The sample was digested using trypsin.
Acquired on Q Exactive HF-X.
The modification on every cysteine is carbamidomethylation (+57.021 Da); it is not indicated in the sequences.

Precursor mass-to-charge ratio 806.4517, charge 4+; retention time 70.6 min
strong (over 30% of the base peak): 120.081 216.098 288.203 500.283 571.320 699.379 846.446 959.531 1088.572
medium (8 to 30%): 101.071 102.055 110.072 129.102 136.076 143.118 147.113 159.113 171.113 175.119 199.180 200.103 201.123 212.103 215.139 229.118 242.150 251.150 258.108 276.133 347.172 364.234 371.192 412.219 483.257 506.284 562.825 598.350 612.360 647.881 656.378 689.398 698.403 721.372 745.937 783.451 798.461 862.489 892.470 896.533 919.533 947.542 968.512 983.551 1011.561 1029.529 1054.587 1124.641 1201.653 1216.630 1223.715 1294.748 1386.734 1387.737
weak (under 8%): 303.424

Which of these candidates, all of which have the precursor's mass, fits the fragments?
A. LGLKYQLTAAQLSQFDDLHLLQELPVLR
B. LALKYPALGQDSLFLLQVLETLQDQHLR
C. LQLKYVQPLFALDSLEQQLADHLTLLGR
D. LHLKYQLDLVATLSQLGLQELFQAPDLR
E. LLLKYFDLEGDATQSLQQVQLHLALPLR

Best fit: D
The number of matched b and y ions is 3 for A, 4 for B, 2 for C, 26 for D and 3 for E.

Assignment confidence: 99%
Peak labels:
y1 +R	175.119
y2 +L	288.203
y4 +PD	500.283
y5 +A	571.320
y6 +Q	699.379
y7 +F	846.446
y8 +L	959.531
y9 +E	1088.572
y10 +Q	1216.630
y12 +GL	1386.734
b2 +LH	251.150
b3 +L	364.234
b6 +KYQ	783.451
b7 +L	896.533
b8 +D	1011.561
b8^2	506.284
b9 +L	1124.641
b9^2	562.825
b10 +V	1223.715
b10^2	612.360
b11 +A	1294.748
b11^2	647.881
b12^2 +T	698.403
b14^2 +LS	798.461
b15^2 +Q	862.489
b17^2 +LG	947.542
y4-17	483.257
b12-18^2	689.398
b13-18^2	745.937
VA-28 internal	143.118
VA internal	171.113
QA internal	200.103
LS internal	201.123
TL internal	215.139
SQ internal	216.098
LD internal	229.118
QL internal	242.150
QE internal	258.108
FQ internal	276.133
FQA internal	347.172
LQE internal	371.192
immonium Q	101.071
immonium E	102.055
immonium H	110.072
immonium F	120.081
immonium Y	136.076
y12 iso1	1387.737